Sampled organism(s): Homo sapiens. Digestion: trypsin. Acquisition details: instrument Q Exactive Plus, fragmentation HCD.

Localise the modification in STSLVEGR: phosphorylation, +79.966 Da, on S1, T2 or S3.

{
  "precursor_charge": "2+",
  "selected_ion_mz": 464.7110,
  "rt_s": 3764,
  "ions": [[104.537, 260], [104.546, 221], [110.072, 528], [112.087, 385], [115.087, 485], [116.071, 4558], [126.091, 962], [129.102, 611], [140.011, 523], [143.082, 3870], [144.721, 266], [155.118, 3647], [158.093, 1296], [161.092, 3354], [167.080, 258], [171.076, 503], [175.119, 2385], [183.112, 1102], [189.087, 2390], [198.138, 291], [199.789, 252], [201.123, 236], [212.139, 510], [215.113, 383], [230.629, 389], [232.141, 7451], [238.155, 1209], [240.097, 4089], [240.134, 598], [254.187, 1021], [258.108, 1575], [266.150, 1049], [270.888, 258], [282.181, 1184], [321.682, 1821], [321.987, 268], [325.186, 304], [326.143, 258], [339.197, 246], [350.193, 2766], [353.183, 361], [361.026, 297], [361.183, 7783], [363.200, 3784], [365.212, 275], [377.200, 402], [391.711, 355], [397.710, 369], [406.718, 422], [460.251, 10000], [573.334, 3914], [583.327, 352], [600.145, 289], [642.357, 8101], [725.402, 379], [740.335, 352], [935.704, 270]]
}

The fragment evidence, b2 at 189.087 and y6 at 740.335, agrees with S3 but not with T2. S3 accounts for b2 at 189.087 and y6 at 740.335, which S1 cannot do. So it is S3: STS(ph)LVEGR.

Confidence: 99%
Matched peaks:
ion	m/z
imm. R-NH3	112.087
y1-NH3	158.093
a2	161.092
b2-H2O	171.076
y1	175.119
b2	189.087
y2-NH3	215.113
y4^2	230.629
y2	232.141
b3-H3PO4	258.108
y6-H3PO4^2	321.682
y3	361.183
y4	460.251
y5	573.334
y6-H3PO4	642.357
y6	740.335